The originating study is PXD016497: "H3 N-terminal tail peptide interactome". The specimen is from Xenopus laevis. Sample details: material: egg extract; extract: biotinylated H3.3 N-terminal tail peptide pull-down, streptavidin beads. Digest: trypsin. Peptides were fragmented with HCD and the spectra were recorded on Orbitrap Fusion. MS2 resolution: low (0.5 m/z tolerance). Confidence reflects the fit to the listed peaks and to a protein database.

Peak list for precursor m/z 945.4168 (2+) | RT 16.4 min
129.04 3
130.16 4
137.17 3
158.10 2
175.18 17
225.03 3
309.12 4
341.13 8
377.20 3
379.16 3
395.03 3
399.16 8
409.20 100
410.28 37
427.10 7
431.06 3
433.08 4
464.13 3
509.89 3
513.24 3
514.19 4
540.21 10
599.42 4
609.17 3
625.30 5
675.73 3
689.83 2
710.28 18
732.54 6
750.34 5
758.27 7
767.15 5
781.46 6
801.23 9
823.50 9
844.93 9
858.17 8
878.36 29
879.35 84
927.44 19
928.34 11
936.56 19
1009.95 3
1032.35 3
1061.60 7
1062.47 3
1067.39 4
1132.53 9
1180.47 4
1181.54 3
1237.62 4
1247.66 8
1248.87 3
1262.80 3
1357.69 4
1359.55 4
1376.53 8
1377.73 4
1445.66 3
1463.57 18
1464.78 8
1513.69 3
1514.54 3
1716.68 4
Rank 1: SDSHSEDATHLGLYSDR
Assignment confidence: 0.99
Calculated mass: 1888.8187 Da
Error: +0.2 ppm
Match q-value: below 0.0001
Neutral mass: 1888.819 Da
Peak labels:
  158.10 y1-NH3
  175.18 y1
  377.20 y3
  399.16 a4
  409.20 b4-H2O
  410.28 b4-H2O M+1
  427.10 b4
  514.19 b5
  540.21 y4
  625.30 b6-H2O
  710.28 y6
  732.54 y13++
  758.27 b7
  823.50 y7
  936.56 parent-H2O++
  1061.60 y9
  1062.47 y9 M+1
  1067.39 b10
  1132.53 y10
  1180.47 b11
  1181.54 b11 M+1
  1237.62 b12
  1247.66 y11
  1359.55 y12-NH3
  1376.53 y12
  1445.66 y13-H2O
  1463.57 y13
  1513.69 b14
  1514.54 b14 M+1